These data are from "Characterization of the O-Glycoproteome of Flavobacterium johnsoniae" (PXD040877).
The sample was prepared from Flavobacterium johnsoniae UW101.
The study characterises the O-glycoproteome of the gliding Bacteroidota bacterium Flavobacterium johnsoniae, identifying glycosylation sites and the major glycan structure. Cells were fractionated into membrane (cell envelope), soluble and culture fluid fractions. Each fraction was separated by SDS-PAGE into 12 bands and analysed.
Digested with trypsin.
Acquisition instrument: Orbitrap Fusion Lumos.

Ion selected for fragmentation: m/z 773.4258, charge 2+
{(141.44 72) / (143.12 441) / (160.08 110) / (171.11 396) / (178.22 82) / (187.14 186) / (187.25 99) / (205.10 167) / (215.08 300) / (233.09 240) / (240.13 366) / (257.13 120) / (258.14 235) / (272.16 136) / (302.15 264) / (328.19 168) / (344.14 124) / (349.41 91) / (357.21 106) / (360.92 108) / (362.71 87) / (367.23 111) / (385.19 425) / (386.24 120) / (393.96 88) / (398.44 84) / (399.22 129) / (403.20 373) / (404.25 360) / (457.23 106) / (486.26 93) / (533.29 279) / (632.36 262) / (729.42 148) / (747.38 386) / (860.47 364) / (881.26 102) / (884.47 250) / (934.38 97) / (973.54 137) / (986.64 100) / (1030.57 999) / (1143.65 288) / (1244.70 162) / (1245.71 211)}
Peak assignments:
143.12  a2
171.11  b2
205.10  int(MT-28)
215.08  int(MT-18)
233.09  int(MT)
258.14  y2-18
272.16  int(TIG)
302.15  b3
328.19  int(LDV)
344.14  int(DVE)
357.21  int(VEK)
385.19  b4-18
386.24  y3-18
399.22  int(GLLD)
403.20  b4
404.25  y3
457.23  int(LDVE)
486.26  int(VEKE)
533.29  y4
632.36  y5
747.38  y6
860.47  y7
973.54  y8
1030.57  y9
1143.65  y10
1244.70  y11
1245.71  y11 isotope
Top candidate: GLMTIGLLDVEKEK
Assignment confidence: near certain, 99%
PTMs: none; Theoretical neutral mass: 1544.8484 Da; Error: -7.3 ppm; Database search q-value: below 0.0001; Order not shown by the fragments: G1-L2, K12-K14